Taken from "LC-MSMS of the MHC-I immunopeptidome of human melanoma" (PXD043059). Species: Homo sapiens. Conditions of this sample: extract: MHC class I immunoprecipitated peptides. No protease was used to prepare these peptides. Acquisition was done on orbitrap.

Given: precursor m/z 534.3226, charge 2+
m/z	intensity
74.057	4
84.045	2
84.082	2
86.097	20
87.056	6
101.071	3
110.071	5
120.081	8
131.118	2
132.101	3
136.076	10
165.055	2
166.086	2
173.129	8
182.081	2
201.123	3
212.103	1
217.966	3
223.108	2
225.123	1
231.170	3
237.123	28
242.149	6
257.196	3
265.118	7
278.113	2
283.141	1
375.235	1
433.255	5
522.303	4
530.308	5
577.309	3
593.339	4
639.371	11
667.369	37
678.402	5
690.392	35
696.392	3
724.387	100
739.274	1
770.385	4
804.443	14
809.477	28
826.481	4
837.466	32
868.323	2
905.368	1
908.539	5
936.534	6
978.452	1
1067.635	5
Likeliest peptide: RIYPHGLVL
Certainty: 0.99
PTMs: none
Calculated mass: 1066.6287 Da
Precursor mass error: +1.8 ppm
Intensity explained: 61%
Cleavages seen: 6 of 8
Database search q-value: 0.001
Source protein: Spermine synthase (SMS, P52788)
Location: 62-70
Organism: Homo sapiens
Precursor neutral mass: 1066.631 Da
Order not fixed by the main ion series: R1-Y3
Peak labels:
724.387	b6
667.369	b5
837.466	b7
809.477	a7
86.097	imm. L/I
639.371	a5
136.076	imm. Y
936.534	b8
908.539	a8
433.255	b3
110.071	imm. H
530.308	b4
1067.635	precursor
132.101	y1
231.170	y2
696.392	a6
Probably mixed in: TYNPAFSRL/2 at m/z 534.78, with b2 265.118, y3 375.235, y4 522.303, y5 593.339, y6 690.392